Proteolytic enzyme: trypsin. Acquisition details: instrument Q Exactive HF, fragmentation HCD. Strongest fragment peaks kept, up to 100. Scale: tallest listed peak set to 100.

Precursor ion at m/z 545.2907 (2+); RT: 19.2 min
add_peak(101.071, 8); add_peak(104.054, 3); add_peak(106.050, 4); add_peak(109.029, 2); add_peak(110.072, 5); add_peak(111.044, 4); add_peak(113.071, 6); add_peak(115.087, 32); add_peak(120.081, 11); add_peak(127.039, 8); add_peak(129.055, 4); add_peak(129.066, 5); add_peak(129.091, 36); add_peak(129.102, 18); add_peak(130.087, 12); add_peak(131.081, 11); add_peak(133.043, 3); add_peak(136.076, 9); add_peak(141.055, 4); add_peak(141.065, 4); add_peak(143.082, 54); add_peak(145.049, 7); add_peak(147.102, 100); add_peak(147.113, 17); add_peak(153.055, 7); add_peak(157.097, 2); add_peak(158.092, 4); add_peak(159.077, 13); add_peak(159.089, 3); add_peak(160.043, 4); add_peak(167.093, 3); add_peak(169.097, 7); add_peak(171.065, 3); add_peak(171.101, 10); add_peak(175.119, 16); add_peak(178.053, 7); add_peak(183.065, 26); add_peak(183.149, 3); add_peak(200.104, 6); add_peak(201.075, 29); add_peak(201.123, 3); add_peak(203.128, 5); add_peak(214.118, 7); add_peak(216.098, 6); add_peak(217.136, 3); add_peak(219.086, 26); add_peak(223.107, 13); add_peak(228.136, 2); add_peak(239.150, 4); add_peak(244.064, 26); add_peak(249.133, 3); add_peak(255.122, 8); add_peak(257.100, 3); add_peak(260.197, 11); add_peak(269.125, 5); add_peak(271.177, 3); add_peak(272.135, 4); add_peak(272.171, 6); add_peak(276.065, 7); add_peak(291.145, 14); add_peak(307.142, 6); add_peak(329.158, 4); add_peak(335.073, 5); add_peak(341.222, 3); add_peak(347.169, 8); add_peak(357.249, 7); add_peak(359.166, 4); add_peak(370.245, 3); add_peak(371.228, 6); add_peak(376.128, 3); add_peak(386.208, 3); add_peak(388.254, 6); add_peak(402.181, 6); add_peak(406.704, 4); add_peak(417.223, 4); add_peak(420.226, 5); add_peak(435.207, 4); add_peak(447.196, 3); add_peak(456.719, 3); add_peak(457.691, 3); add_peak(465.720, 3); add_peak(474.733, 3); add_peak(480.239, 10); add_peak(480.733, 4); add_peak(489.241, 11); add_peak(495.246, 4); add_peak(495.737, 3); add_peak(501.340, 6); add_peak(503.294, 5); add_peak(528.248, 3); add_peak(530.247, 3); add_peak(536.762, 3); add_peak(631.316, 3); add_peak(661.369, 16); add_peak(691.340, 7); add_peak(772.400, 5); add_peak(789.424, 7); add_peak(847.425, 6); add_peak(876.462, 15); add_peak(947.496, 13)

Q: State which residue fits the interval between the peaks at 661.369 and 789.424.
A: Subtraction gives 128.055, which matches the residue mass of glutamine (Q) (128.059).

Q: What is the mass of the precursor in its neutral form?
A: Mass (neutral) 1088.567 Da, computed as (m/z − 1.00728) × 2.

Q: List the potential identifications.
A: AAASQC[+57.0215]LQLK
P(correct): 99%

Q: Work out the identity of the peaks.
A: 101.071 (imm Q) | 115.087 (a2) | 129.102 (y1-H2O) | 130.087 (y1-NH3) | 133.043 (imm C(cam)) | 143.082 (b2) | 147.113 (y1) | 214.118 (b3) | 260.197 (y2) | 370.245 (y3-H2O) | 371.228 (y3-NH3) | 376.128 (int SQC[+57.0215]) | 388.254 (y3) | 402.181 (int QC[+57.0215]L) | 501.340 (y4) | 661.369 (y5) | 772.400 (y6-NH3) | 789.424 (y6) | 876.462 (y7) | 947.496 (y8)

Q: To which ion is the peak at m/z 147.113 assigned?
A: m/z 147.113 is due to y1, that is, the last residue (K), charge 1+.

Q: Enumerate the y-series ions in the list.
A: y1, y2, y3, y4, y5, y6, y7 and y8.

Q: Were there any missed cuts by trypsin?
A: Zero missed sites.

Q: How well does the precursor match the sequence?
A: Since the calculated m/z is 545.2897, the error works out to +1.9 ppm.